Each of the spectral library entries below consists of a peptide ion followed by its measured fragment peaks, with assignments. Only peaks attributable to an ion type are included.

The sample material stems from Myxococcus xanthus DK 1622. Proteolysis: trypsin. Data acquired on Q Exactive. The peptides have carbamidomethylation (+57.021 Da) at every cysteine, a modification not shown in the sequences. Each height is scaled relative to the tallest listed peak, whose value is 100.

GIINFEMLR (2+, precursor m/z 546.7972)
86.0971 | 100 [imm(L/I)]
143.1179 | 45 [a2]
809.3975 | 29 [y6]
695.3550 | 20 [y5]
922.4771 | 16 [y7]
171.1129 | 16 [b2]
175.1190 | 15 [y1]
228.1345 | 8 [IN internal]
120.0811 | 8 [imm(F)]
419.2427 | 7 [y3]
792.3683 | 6 [y6-17]
158.0917 | 3 [y1-17]
288.2032 | 2 [y2]
84.0451 | 1 [imm(E-18)]
262.1208 | 1 [NF internal]
234.1235 | 1 [NF-28 internal]
87.0559 | 1 [imm(N)]
112.0875 | 1 [imm(R-17)]
530.2769 | 1 [y4-18]
102.0555 | 1 [imm(E)]
277.1183 | 1 [FE internal]
How sure: 99%

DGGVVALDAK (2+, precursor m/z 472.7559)
72.0816 | 100 [imm(V)]
230.0771 | 82 [b3]
616.3663 | 59 [y6]
218.1500 | 36 [y2]
517.2986 | 33 [y5]
129.1024 | 28 [y1-18]
173.0557 | 28 [b2]
201.1234 | 26 [y2-17]
301.1505 | 24 [a4]
86.0972 | 24 [imm(L/I)]
229.1182 | 19 [LD internal]
329.1456 | 17 [b4]
333.1764 | 16 [y3]
300.1548 | 15 [ALD internal]
145.0607 | 14 [a2]
446.2604 | 14 [y4]
147.1127 | 10 [y1]
88.0398 | 9 [a1]
84.0815 | 9 [imm(K-17)]
171.1128 | 7 [VA internal]
157.1336 | 7 [AL-28 internal]
772.4559 | 7 [y8]
399.2242 | 7 [VALD internal]
185.1286 | 5 [AL internal]
371.1925 | 5 [ALDA internal]
130.0863 | 4 [y1-17]
157.0972 | 4 [GV internal]
214.1184 | 3 [GGV internal]
143.1177 | 3 [VA-28 internal]
311.1343 | 3 [b4-18]
212.0665 | 3 [b3-18]
187.0716 | 3 [DA internal]
315.1649 | 3 [y3-18]
200.1396 | 3 [y2-18]
How sure: 99%